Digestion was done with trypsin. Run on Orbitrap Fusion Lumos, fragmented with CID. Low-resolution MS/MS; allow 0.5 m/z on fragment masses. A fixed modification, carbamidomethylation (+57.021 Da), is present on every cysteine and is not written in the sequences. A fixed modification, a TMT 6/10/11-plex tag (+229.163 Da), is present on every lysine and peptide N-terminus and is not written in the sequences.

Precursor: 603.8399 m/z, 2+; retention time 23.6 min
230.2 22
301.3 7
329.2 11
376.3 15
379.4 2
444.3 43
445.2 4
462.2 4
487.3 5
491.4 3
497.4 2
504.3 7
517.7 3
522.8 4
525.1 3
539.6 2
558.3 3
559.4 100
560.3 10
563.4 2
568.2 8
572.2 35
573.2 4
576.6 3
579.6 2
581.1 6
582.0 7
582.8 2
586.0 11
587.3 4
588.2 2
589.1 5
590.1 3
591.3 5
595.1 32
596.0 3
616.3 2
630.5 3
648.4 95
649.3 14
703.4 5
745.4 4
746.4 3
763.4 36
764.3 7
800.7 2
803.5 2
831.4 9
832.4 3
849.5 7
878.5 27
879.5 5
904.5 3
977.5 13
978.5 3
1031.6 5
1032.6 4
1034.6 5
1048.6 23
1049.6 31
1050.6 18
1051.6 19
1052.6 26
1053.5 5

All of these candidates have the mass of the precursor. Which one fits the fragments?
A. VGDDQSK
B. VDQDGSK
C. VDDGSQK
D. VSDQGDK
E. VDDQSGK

Choose C, VDDGSQK.

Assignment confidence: 99%
Peak identities:
y1	376.3
y2	504.3
y3	591.3
y4	648.4
y5	763.4
y6	878.5
b1	329.2
b2	444.3
b3	559.4
b4	616.3
b5	703.4
b6	831.4
y2-NH3	487.3
y4-H2O	630.5
y5-H2O	745.4
a1	301.3
a6	803.5
parent-H2O^2	595.1
b2+i	445.2
b3+i	560.3
y4+i	649.3
y5+i	764.3
b6+i	832.4
y6+i	879.5